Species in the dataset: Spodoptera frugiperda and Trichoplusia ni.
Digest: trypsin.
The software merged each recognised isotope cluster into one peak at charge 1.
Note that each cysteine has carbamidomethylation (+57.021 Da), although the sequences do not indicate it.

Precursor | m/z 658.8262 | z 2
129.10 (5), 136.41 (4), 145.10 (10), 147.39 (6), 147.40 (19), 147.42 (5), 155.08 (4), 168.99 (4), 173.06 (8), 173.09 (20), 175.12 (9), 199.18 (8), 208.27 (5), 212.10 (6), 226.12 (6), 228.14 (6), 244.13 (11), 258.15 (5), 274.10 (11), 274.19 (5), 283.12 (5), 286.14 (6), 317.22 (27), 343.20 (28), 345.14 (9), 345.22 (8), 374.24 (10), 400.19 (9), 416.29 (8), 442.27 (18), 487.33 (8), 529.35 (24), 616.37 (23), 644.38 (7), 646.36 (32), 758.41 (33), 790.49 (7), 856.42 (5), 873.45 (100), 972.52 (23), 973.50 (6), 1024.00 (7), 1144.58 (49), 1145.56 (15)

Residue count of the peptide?
A total of 13 residues.

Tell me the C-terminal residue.
Arginine (R).

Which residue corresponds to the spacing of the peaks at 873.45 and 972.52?
That is a gap of 99.07, so it matches valine (V) (residue mass 99.07).

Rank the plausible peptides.
ATGDVDNDALAVR
Estimated confidence: almost certain

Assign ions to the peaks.
y_1 175.12; y_2 274.19; y_3 345.22; y_5 529.35; y_6 644.38; y_7 758.41; y_8 873.45; y_9 972.52; y_11 1144.58; b_2 173.09; b_4 345.14; y_8-NH3 856.42; b_2-H2O 155.08; b_3-H2O 212.10; a_2 145.10; internal-GD 173.06; internal-TGD 274.10

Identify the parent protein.
Aspartate aminotransferase (LOC113493187, A0A7E5VEX4, Trichoplusia ni), residues 249 to 261.

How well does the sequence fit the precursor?
Theoretical m/z = 658.8257, thus error = +0.8 ppm.

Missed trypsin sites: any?
Zero missed sites.

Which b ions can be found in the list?
b2 and b4.